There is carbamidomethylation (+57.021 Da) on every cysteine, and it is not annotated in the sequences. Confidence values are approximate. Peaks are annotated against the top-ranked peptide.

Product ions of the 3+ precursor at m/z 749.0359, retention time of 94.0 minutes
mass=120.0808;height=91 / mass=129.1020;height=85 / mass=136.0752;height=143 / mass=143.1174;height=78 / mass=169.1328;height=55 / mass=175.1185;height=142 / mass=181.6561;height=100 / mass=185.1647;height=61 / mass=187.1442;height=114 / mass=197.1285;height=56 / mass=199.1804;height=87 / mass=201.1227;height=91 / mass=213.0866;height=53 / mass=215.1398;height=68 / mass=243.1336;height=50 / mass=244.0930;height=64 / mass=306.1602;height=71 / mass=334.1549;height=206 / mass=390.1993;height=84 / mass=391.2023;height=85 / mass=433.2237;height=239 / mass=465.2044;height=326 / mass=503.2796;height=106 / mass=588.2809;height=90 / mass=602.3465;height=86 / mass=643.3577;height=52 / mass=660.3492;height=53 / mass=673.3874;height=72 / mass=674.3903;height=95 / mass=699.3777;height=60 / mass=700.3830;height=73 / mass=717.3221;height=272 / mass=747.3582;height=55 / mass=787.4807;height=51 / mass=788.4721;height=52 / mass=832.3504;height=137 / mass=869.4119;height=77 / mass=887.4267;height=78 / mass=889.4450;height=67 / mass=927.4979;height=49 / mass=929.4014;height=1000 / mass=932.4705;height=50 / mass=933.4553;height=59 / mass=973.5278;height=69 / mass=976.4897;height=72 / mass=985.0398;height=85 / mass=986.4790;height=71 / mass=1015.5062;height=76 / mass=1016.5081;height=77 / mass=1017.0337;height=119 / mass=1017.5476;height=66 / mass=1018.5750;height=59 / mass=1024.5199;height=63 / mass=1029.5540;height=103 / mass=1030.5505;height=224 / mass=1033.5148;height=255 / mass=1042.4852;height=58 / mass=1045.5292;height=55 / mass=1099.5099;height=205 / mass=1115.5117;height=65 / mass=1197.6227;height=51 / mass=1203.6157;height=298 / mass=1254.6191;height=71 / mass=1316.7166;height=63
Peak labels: 175.1185 y1, 588.2809 y4, 717.3221 y5, 832.3504 y6, 929.4014 y7, 465.2044 y7++, 1042.4852 y8, 1099.5099 y9, 660.3492 b5, 889.4450 b7, 976.4897 b8, 1033.5148 b9, 1203.6157 b11, 1316.7166 b12, 1015.5062 b9-H2O, 213.0866 PD internal, 120.0808 imm F, 136.0752 imm Y, 1016.5081 b9-H2O 13C
First choice: YLVHFTQSGIGLPDESYYR
Confidence: 0.99
Mods: none
Chemical formula: C104H149N25O31
Calculated mass: 2244.0851 Da
Error: +0.3 ppm
Share of listed intensity explained: 48%
Cleavages seen: 11 of 18
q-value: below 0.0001
Order not shown by the fragments: Y1-F5, T6-Q7, S16-Y18
Likely co-fragmented peptide: IIAQEDDTVEVGGELAVIGDAK [z=3] - 390.1993 y4, 503.2796 y5, 673.3874 y7, 1029.5540 y11

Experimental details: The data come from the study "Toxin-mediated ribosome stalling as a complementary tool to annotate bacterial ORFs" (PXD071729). Source organism: Mycobacterium tuberculosis H37Rv. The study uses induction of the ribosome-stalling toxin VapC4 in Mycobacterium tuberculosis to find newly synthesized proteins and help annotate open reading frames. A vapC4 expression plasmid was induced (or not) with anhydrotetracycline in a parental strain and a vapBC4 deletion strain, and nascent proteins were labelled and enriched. Digested with trypsin. The experiment used Orbitrap Eclipse as its mass spectrometer.